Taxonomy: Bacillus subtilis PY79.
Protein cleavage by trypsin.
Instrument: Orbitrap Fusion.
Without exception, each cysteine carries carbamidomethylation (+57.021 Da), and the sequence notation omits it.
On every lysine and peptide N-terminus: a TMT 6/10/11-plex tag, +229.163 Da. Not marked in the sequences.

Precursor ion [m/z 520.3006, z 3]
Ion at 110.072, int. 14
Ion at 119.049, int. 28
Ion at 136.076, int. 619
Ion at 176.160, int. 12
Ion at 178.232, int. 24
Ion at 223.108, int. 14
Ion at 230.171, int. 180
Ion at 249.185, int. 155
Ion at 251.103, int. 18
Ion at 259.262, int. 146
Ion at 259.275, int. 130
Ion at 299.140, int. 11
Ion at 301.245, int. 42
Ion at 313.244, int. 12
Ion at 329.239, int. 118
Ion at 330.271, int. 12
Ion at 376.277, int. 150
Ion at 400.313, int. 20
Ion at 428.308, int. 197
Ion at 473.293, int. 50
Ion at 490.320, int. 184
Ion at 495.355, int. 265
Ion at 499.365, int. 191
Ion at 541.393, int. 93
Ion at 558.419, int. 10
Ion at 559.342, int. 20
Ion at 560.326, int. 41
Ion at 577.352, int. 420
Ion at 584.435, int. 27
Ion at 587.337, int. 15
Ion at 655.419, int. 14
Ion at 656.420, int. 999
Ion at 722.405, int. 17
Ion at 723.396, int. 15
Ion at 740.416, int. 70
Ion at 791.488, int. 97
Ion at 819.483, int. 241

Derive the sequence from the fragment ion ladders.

The 3+ precursor at m/z 520.3006 corresponds to a neutral mass of 1557.880 Da.

y series, read from the C-terminus, starting from water plus a proton (19.018):
y1 376.277: +357.259 = K(+229.16)
y2 490.320: +114.043 = N
y3 577.352: +87.032 = S
y4 740.416: +163.064 = Y
From the last y ion up to MH+: 818.47 = residues not identified by this step

With a proton (1.007) as the starting point, the b ladder from the N-terminus reads:
b1 329.239: +328.232 = V with the terminal +229.16
b2 428.308: +99.069 = V
b3 541.393: +113.085 = L/I
b4 656.420: +115.027 = perhaps D
b5 819.483: +163.063 = Y

Partial sequence: VVL<115.027>YYSNK. Read L as L or I.

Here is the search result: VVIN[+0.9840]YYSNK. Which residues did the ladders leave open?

The gap of 115.027 is N[+0.9840], calculated 115.027.
Total: 1557.881 Da calculated, 1557.880 Da from the precursor.

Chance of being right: 99%
Annotation: 136.08 -> immonium Y, 223.11 -> internal-YS-CO, 230.17 -> whole tag, 251.10 -> internal-YS, 301.25 -> a1, 329.24 -> b1, 376.28 -> y1, 400.31 -> a2, 428.31 -> b2, 473.29 -> y2-NH3, 490.32 -> y2, 541.39 -> b3, 559.34 -> y3-H2O, 560.33 -> y3-NH3, 577.35 -> y3, 656.42 -> b4, 722.41 -> y4-H2O, 723.40 -> y4-NH3, 740.42 -> y4, 791.49 -> a5, 819.48 -> b5